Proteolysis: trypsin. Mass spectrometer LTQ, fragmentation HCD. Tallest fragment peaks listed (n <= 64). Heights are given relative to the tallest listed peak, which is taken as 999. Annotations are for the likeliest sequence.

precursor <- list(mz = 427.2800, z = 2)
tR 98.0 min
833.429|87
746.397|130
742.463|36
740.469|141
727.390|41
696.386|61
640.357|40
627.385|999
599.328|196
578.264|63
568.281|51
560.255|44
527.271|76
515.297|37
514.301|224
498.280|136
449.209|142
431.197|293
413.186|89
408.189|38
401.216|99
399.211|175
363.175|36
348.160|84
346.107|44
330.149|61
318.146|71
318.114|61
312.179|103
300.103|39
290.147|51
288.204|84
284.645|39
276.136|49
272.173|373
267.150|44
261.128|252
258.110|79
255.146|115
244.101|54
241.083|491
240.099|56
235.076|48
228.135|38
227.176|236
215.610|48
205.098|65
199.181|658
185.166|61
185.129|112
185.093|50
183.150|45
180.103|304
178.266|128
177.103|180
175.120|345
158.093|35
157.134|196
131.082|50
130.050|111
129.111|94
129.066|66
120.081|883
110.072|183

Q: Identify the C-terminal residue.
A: R = arginine.

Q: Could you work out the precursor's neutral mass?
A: Subtract 1.00728 from the m/z and multiply the result by 2: 852.545 Da.

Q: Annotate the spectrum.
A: 175.120 is y1 | 272.173 is y2 | 401.216 is y3 | 514.301 is y4 | 627.385 is y5 | 740.469 is y6 | 227.176 is b2 | 158.093 is y1-17 | 255.146 is y2-17 | 199.181 is a2

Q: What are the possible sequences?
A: IILLEPR (confidence 0.99)
Probable co-eluting peptide: LAGFGSFTVSHR (3+), giving 185.129 is b2 | 312.179 is y2 | 399.211 is y3 | 498.280 is y4 | 599.328 is y5 | 746.397 is y6 | 833.429 is y7